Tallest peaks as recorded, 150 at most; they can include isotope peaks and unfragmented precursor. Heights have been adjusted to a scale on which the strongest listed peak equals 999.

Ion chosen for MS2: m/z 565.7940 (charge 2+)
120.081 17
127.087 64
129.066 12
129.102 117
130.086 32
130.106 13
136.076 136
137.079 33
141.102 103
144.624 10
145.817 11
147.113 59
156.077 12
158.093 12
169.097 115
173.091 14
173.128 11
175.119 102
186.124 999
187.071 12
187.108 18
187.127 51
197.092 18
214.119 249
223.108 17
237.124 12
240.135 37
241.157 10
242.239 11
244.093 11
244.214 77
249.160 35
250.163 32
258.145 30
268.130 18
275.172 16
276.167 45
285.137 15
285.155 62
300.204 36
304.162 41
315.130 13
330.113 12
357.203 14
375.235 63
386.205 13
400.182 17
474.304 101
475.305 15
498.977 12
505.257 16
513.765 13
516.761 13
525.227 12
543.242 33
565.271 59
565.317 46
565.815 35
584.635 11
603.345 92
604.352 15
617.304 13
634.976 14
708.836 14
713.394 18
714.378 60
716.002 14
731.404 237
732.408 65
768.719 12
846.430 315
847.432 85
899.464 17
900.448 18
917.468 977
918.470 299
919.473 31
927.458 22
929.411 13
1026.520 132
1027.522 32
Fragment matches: a2 186.124, y8 917.468, y7 846.430, y8 M+1 918.470, b2 214.119, y6 731.404, y1 175.119, y4 474.304, y5 603.345, y7 M+1 847.432, y6 M+1 732.408, y3 375.235, b3 285.155, y6-NH3 714.378, a2 M+1 187.127, y2 276.167, y8 M+2 919.473, y6-H2O 713.394, b2-NH3 197.092, y8-NH3 900.448, b3-NH3 268.130, y8-H2O 899.464, b4 400.182, y5 M+1 604.352, y4 M+1 475.305, y6-H2O^2 357.203, int ADQ 315.130, int AD 187.071, y1-NH3 158.093, int DQ 244.093
Possible identities:
- NVADQEVVTR (very strong)
Molecular formula: C46H79N15O18; Error: +0.6 ppm; Explained intensity: 70%; From protein: Myosin heavy chain (EHI_140720, C4M3P4); Neutral mass: 1129.573 Da

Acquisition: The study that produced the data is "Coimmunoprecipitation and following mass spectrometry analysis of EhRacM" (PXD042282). Taxon: Entamoeba histolytica HM-1:IMSS. DSP crosslinking, anti-HA agarose immunoprecipitation, HA-peptide elution; SP3 cleanup, reduction/alkylation, on-bead trypsin digestion; nanoLC C18 reverse-phase, Orbitrap Fusion Lumos DDA with HCD; Mascot/Scaffold search. Recorded for this sample: strain: HM-1:IMSS; material: trophozoites; genotype: HA-EhRacM overexpression; treatment: DSP crosslinking; medium: BIS medium; extract: anti-HA co-immunoprecipitation eluate. Protein digestion was performed with trypsin. Data were collected on Orbitrap Fusion Lumos.